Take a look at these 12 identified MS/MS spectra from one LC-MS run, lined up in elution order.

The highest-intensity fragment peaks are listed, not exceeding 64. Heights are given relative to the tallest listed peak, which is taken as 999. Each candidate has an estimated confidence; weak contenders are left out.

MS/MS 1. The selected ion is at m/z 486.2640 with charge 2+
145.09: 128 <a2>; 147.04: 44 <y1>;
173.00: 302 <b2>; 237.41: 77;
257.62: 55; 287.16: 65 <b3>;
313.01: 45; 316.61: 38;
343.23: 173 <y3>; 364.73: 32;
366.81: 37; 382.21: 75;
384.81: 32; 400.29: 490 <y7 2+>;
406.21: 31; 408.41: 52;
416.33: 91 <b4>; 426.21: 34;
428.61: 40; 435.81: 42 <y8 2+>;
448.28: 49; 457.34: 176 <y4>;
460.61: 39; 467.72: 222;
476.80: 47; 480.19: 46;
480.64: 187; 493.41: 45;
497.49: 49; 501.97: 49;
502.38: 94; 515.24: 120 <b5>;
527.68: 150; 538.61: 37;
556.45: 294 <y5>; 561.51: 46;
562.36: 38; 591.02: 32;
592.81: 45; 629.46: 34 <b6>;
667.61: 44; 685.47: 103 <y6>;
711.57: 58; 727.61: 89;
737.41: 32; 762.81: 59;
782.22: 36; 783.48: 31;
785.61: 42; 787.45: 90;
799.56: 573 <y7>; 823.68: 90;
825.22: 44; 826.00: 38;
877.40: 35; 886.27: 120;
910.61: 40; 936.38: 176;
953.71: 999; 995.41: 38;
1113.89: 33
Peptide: TANEVNPVK [secure, 99%]
Chemical formula: C41H70N12O15; Explained intensity: 41%; Observed mass: 970.513 Da

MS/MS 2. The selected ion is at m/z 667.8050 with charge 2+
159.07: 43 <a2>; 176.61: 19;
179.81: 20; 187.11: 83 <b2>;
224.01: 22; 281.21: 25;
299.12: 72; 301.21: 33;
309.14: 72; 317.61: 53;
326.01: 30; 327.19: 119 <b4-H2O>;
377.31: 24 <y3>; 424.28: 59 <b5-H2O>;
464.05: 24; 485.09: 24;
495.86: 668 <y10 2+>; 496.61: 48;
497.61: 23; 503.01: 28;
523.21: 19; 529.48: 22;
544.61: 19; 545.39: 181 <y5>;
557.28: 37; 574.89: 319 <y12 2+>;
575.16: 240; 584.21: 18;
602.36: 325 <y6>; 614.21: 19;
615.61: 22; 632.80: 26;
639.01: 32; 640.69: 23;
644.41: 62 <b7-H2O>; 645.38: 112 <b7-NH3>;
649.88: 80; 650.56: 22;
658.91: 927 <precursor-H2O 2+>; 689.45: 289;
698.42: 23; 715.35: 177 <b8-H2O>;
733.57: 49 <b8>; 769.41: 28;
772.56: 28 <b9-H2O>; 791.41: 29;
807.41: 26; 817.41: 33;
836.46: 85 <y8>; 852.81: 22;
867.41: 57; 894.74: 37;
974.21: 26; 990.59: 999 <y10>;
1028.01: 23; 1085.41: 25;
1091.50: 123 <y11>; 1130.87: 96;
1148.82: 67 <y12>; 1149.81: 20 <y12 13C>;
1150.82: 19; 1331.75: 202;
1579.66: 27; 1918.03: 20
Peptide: SVGTPGYAGPASDR [secure, 99%]
Chemical formula: C56H87N17O21; Explained intensity: 69%; Observed mass: 1333.595 Da

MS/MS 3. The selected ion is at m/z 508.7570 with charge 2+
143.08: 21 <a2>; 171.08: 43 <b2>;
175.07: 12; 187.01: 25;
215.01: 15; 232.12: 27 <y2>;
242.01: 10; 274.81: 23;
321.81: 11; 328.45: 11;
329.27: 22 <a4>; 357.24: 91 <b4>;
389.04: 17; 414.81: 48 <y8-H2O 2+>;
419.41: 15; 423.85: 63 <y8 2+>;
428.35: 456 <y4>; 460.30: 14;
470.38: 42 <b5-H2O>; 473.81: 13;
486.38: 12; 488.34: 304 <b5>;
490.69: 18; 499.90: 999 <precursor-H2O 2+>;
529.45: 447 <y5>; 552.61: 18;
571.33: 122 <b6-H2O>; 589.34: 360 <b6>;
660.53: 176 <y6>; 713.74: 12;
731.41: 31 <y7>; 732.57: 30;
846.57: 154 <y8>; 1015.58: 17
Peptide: AVDAMTPVGR [secure, 99%]
Chemical formula: C42H73N13O14S; Explained intensity: 93%; Observed mass: 1015.499 Da

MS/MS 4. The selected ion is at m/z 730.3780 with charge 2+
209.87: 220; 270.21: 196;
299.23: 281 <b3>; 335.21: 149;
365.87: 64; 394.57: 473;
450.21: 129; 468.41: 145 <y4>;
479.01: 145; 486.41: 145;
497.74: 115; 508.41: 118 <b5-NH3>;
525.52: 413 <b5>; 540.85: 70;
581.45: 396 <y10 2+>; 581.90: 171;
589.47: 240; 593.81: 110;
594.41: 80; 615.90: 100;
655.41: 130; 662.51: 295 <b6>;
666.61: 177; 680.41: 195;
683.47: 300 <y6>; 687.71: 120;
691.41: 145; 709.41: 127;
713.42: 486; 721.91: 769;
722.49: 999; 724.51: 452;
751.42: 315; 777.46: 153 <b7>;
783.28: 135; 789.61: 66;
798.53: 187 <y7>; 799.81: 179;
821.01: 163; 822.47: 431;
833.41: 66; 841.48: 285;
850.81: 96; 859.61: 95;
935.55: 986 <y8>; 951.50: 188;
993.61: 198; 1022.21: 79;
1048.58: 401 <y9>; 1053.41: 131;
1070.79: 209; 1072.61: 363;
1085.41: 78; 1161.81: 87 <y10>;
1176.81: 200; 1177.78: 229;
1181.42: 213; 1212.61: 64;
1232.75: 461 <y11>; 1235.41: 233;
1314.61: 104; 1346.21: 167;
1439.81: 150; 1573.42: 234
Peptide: NIALLHDNTSYAK [secure, 99%]
Chemical formula: C64H102N18O21; Explained intensity: 28%; Observed mass: 1458.741 Da

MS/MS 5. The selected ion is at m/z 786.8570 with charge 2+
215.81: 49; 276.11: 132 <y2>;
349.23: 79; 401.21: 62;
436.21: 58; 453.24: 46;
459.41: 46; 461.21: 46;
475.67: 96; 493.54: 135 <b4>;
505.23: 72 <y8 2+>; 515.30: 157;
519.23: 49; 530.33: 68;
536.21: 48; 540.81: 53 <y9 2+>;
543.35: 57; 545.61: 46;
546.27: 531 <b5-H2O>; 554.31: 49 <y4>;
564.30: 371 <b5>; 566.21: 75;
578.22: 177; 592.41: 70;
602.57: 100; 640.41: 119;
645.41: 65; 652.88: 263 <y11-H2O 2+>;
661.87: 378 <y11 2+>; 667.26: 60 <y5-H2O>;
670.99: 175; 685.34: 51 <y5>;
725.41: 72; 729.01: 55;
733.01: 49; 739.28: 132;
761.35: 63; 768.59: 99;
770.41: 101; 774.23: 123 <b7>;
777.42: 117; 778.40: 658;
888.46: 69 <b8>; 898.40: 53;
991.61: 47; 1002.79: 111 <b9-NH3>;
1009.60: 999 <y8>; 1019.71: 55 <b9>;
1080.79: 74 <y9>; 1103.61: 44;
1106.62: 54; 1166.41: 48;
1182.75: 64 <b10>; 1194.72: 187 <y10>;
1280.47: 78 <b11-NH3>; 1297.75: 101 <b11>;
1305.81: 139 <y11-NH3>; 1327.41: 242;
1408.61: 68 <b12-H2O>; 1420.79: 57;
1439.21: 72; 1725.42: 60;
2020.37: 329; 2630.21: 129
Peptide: YSQNAPLNMYDEK [secure, 99%]
Chemical formula: C68H101N17O24S; Explained intensity: 50%; Observed mass: 1571.699 Da

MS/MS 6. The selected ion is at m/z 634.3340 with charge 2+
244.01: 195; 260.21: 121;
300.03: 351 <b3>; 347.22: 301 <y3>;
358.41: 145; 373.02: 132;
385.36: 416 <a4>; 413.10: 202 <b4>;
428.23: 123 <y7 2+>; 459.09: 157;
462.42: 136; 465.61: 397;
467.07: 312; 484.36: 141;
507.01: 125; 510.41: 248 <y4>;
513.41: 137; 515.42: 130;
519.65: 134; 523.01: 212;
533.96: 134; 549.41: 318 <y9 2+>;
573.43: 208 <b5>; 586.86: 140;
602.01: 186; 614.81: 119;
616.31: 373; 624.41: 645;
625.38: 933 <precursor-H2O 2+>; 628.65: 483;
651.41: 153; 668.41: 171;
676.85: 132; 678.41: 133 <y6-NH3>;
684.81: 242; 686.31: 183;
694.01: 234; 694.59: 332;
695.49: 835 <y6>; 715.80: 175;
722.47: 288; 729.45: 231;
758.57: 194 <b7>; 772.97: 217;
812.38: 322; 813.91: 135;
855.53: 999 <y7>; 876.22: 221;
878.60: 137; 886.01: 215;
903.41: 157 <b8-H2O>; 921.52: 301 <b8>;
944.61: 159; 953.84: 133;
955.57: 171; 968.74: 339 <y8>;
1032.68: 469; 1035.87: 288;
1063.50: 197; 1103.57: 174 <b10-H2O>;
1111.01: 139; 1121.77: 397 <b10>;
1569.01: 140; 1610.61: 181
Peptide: LGEIC(cam)GQYLSK [secure, 99%]
Chemical formula: C55H90N14O18S; Explained intensity: 40%; Observed mass: 1266.653 Da

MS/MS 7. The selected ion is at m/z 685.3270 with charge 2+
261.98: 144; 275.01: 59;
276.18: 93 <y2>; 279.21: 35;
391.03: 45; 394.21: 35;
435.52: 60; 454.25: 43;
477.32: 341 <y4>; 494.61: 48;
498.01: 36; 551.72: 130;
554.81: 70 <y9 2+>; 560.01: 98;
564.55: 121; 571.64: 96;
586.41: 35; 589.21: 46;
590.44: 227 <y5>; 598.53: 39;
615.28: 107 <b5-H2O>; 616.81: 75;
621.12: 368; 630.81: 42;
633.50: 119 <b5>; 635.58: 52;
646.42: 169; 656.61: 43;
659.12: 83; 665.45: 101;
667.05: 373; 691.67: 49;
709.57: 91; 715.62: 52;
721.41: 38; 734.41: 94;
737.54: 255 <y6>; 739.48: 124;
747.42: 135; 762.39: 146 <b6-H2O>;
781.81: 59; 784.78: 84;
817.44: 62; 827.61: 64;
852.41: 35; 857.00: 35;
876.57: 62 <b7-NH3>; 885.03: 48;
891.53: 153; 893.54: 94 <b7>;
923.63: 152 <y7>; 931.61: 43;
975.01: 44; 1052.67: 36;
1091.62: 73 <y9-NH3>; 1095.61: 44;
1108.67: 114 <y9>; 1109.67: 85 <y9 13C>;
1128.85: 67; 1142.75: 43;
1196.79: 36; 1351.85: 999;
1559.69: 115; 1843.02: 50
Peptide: TC(cam)GQWFISNTR [secure, 99%]
Chemical formula: C59H88N18O18S; Explained intensity: 28%; Observed mass: 1368.639 Da

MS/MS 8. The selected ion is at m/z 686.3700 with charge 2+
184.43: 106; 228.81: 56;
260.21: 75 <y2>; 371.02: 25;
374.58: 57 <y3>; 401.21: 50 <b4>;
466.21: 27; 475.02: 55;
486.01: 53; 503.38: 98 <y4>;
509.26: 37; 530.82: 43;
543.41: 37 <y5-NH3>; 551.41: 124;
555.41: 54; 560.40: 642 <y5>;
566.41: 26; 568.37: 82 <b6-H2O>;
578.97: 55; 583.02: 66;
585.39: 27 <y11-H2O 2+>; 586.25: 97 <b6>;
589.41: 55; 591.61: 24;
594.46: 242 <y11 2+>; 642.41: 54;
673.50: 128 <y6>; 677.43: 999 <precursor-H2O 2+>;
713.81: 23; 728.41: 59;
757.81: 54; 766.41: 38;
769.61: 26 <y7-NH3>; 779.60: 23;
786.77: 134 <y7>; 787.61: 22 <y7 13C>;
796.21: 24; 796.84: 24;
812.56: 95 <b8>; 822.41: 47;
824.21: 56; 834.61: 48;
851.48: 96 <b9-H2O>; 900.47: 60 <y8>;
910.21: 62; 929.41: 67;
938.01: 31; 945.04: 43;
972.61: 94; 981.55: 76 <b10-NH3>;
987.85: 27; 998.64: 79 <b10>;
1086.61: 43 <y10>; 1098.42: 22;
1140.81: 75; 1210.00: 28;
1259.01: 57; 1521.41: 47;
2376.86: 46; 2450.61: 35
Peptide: IATDANLLGENIK [secure, 99%]
Chemical formula: C59H102N16O21; Explained intensity: 63%; Observed mass: 1370.725 Da

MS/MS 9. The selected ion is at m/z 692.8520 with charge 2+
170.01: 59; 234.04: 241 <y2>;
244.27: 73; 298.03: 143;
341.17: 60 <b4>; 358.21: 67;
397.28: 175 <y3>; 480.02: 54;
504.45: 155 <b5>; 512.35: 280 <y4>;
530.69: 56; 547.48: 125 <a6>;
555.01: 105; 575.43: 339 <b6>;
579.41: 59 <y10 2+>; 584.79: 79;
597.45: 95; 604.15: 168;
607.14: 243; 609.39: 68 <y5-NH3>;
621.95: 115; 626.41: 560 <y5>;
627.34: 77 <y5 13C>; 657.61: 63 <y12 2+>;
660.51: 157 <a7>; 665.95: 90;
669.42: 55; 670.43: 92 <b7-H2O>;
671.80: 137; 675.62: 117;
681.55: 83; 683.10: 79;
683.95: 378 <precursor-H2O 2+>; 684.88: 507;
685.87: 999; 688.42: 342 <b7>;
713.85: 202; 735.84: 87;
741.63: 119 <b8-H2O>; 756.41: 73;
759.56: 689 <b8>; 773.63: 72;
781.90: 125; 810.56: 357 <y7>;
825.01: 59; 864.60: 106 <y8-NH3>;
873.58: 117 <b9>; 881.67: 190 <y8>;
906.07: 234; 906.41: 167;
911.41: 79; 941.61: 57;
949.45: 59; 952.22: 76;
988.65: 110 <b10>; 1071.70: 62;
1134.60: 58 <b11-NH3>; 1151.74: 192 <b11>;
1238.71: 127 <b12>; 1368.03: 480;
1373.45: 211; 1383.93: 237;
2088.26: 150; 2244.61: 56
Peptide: AGVLYALANDYSK [secure, 99%]
Chemical formula: C63H97N15O20; Explained intensity: 47%; Observed mass: 1383.689 Da

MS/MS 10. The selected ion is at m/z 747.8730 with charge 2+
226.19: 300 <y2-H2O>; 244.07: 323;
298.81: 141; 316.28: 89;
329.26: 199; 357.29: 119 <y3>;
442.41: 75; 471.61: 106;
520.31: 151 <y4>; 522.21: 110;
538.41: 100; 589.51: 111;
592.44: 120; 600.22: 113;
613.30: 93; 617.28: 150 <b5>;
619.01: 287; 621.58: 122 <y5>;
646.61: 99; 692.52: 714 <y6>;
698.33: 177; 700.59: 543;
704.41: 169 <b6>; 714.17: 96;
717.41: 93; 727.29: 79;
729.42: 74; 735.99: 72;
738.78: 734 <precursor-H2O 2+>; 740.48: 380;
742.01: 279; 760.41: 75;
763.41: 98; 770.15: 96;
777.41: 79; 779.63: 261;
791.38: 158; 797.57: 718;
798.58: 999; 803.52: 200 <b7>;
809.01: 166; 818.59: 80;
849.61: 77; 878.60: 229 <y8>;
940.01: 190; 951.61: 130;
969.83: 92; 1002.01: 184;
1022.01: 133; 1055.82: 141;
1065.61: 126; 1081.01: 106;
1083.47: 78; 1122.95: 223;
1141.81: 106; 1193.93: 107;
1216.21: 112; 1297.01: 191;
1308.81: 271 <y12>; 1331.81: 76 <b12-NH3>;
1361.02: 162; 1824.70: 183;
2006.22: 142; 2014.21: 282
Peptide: WDGEESVATYIPK [secure, 99%]
Chemical formula: C68H99N15O23; Explained intensity: 26%; Observed mass: 1493.731 Da

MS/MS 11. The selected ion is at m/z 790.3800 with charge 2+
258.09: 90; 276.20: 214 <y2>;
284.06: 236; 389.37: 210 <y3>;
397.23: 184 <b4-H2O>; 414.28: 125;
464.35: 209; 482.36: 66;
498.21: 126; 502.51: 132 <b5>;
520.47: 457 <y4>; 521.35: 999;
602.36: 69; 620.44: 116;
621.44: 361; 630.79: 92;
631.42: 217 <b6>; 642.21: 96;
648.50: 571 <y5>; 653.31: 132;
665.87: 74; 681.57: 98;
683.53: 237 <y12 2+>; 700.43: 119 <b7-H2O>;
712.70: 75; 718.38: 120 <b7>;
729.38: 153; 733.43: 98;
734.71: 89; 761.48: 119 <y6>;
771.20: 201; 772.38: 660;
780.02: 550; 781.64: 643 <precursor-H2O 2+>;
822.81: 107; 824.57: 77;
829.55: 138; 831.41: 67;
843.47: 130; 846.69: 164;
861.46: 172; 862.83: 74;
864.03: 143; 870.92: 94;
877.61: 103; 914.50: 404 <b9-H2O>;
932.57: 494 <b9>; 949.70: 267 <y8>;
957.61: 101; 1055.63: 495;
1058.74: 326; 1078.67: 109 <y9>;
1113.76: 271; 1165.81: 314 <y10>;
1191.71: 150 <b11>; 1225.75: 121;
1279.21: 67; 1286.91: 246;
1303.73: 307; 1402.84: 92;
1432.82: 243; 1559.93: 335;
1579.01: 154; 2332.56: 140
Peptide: DVSISESTIQMLEK [secure, 99%]
Chemical formula: C66H114N16O26S; Explained intensity: 36%; Observed mass: 1578.745 Da

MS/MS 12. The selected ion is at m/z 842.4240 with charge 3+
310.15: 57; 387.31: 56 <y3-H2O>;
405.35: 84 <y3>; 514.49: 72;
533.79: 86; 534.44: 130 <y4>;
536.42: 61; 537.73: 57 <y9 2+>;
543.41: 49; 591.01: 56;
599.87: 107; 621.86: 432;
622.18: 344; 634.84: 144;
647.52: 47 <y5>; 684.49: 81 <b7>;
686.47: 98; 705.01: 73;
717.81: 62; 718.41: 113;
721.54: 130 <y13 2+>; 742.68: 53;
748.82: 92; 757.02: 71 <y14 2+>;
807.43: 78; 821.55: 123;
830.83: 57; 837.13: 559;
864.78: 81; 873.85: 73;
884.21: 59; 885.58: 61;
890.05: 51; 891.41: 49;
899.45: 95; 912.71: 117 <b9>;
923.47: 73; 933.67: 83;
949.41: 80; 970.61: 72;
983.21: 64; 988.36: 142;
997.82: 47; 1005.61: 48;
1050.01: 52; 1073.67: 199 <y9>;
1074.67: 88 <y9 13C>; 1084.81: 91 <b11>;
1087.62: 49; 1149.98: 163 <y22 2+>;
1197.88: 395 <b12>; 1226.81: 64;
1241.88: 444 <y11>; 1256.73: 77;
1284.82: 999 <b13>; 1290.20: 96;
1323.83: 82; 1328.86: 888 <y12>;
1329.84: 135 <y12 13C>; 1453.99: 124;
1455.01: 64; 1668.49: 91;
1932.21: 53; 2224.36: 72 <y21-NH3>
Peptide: NLGQASIDLTALSPAPDLTIEEEK [secure, 99%]
Chemical formula: C109H181N27O41; Explained intensity: 48%; Observed mass: 2524.250 Da

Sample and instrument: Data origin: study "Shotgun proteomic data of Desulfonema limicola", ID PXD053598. Sample species: Desulfonema limicola str. Jadebusen. The sample: strain: Jadebusen; material: cells; extract: whole-cell urea/thiourea lysate, tryptic in-solution digest (shotgun). Digestion was done with trypsin. Mass spectrometer: Bruker Daltonics amaZon series. Fragment m/z values are accurate only to about 0.5.